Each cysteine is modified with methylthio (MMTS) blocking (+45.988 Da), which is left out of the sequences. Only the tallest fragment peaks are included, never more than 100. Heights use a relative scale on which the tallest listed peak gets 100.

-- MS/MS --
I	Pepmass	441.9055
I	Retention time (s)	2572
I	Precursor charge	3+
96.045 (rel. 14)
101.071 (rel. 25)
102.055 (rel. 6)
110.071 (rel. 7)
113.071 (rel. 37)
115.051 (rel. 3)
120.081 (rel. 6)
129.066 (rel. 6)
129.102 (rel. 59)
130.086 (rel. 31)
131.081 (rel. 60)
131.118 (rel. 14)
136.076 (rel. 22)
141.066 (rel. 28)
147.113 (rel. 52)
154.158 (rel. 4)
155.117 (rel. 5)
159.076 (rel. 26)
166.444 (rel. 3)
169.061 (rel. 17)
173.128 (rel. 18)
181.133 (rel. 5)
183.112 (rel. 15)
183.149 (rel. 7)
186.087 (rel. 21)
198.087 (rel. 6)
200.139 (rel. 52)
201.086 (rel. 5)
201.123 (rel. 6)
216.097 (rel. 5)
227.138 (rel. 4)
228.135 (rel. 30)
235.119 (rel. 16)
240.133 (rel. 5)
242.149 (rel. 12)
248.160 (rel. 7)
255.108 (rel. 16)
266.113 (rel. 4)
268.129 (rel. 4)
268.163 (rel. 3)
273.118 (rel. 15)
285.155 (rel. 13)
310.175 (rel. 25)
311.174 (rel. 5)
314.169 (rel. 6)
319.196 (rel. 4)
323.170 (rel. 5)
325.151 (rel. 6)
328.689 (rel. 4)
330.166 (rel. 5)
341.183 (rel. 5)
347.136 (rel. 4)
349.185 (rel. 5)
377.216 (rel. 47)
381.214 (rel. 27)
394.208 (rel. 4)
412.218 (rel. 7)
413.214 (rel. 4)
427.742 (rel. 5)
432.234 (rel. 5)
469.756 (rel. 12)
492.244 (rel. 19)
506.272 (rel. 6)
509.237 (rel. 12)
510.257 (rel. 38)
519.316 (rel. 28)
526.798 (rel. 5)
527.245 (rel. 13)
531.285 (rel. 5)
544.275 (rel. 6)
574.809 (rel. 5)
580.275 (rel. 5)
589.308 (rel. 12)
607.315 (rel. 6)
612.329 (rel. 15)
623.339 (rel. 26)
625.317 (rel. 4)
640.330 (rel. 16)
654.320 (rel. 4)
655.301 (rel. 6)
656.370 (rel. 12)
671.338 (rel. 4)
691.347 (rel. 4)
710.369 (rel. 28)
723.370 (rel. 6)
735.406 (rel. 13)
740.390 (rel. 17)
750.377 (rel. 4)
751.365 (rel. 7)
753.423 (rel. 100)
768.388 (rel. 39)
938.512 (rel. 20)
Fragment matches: 147.113 [y1 +K], 248.160 [y2 +T], 319.196 [y3 +A], 519.316 [y5 +SL], 656.370 [y6 +H], 328.689 [y6 2+], 753.423 [y7 +P], 377.216 [y7 2+], 938.512 [y9 +GQ], 469.756 [y9 2+], 159.076 [b2 +GT], 273.118 [b3 +N], 589.308 [b12 2+], 129.102 [y1-H2O], 130.086 [y1-NH3], 735.406 [y7-H2O], 432.234 [y8-H2O 2+], 574.809 [y11-NH3 2+], 141.066 [b2-H2O], 255.108 [b3-H2O], 131.081 [a2], 285.155 [internal NLG], 413.214 [internal NLGQ], 506.272 [internal PHSLA], 607.315 [internal PHSLAT], 101.071 [Q immonium], 110.071 [H immonium]
Peptide: GTNLGQPHSLATK (99%)
Formula: C56H94N18O19; Calculated mass: 1322.6943 Da; Error: +0.3 ppm; Matched intensity: 45%; Cleavages seen: 9 of 12; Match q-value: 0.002; Taxon: Saccharomyces cerevisiae; Observed mass: 1322.695 Da

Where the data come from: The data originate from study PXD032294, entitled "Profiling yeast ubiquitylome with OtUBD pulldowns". The sample was taken from Saccharomyces cerevisiae. Recorded for this sample: material: whole cell lysate, affinity pulldown eluate; medium: YPD; time: mid-exponential phase. Protein cleavage by trypsin. The experiment used Q Exactive as its mass spectrometer.